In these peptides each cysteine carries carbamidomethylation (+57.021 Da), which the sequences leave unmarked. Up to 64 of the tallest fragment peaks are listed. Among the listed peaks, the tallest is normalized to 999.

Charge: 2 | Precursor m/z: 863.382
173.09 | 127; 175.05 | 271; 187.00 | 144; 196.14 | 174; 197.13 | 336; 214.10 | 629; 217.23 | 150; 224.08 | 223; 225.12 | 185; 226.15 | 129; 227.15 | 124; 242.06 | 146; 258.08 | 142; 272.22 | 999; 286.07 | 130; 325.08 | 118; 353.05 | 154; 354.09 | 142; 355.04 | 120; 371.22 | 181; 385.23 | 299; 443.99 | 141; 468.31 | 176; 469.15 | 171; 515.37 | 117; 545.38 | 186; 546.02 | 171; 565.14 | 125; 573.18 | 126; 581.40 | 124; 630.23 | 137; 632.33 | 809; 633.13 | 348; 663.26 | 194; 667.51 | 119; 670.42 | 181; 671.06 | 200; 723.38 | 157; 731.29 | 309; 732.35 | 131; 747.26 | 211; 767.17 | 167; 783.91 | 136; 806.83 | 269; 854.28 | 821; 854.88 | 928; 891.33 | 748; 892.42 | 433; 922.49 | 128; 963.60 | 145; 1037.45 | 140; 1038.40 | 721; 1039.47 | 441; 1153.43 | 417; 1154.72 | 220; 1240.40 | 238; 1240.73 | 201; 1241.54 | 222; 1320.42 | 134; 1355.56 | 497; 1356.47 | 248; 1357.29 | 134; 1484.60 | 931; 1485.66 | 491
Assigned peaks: 175.05 -> y1 +R, 272.22 -> y2 +P, 385.23 -> y3 +I, 632.33 -> y5 +SC, 731.29 -> y6 +V, 891.33 -> y7 +C, 1038.40 -> y8 +F, 1153.43 -> y9 +D, 1240.40 -> y10 +S, 1355.56 -> y11 +D, 1484.60 -> y12 +E, 242.06 -> b2 +QI, 371.22 -> b3 +E, 573.18 -> b5 +DS, 224.08 -> b2-H2O, 353.05 -> b3-H2O, 214.10 -> a2, 854.28 -> prec-H2O 2+, 633.13 -> y5 isotope, 732.35 -> y6 isotope, 892.42 -> y7 isotope, 1039.47 -> y8 isotope, 1356.47 -> y11 isotope, 1485.66 -> y12 isotope
Leading candidate: QIEDSDFCVSCIPR - secure
Monoisotopic mass: 1724.7498 Da; Share of listed intensity explained: 59%; Measured neutral mass: 1724.749 Da; Order not fixed by the main ion series: Q1-I2, S10-C11

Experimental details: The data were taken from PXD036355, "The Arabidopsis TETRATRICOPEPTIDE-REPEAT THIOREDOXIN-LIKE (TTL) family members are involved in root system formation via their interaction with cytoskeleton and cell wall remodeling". The sample analysed here came from Arabidopsis thaliana. The study examines how TTL3 and related TTL family members in Arabidopsis control lateral root formation, brassinosteroid response and cell wall properties. For proteomics, TTL3-GFP complexes were immunoprecipitated from seedlings and compared with free GFP controls to identify interacting proteins. Recorded for this sample: material: seedlings (2-week-old); extract: anti-GFP immunoprecipitate. Digestion of the proteins employed trypsin. Instrument = Orbitrap Fusion. MS2 resolution: low (0.5 m/z tolerance).